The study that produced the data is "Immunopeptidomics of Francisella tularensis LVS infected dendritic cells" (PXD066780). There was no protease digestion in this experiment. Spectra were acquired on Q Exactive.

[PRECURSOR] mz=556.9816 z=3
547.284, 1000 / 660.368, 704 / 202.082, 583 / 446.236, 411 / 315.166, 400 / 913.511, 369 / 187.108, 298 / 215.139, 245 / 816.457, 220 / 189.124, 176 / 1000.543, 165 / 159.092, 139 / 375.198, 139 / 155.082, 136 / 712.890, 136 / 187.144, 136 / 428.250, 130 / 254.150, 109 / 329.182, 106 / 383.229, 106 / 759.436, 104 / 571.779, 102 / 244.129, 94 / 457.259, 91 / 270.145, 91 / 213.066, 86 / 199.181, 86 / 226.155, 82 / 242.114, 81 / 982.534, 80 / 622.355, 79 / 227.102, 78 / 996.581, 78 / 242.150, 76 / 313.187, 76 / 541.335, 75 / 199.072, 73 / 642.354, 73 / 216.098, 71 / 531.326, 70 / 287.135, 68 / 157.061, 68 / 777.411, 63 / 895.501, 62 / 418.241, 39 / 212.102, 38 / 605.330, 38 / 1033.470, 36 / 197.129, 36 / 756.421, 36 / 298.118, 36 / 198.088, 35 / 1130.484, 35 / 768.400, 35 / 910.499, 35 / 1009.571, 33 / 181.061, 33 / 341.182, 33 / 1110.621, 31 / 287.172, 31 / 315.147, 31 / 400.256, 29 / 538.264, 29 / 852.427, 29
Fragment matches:
375.198  y3 +ARE
446.236  y4 +A
547.284  y5 +T
660.368  y6 +L
759.436  y7 +V
816.457  y8 +G
913.511  y9 +P
457.259  y9++
1000.543  y10 +S
202.082  b2 +SN
315.166  b3 +L
428.250  b4 +L
541.335  b5 +L
756.421  b7 +QS
910.499  b9 +PG
1009.571  b10 +V
287.135  y2-NH3
642.354  y6-H2O
895.501  y9-H2O
982.534  y10-H2O
287.172  a3
400.256  a4
155.082  internal PG
187.144  internal LT-CO
197.129  internal LT-H2O
198.088  internal QS-H2O
215.139  internal LT
216.098  internal QS
242.114  internal SPG
242.150  internal LQ
244.129  internal TAA
254.150  internal PGV
329.182  internal LQS
341.182  internal SPGV
Top candidate: SNLLLQSPGVLTAARE (confidence 99%)
Modified residues: none
Matched intensity: 72%
Bonds covered: 12 of 15
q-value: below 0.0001
Measured neutral mass: 1667.923 Da
Order not fixed by the main ion series: S1-N2, A14-E16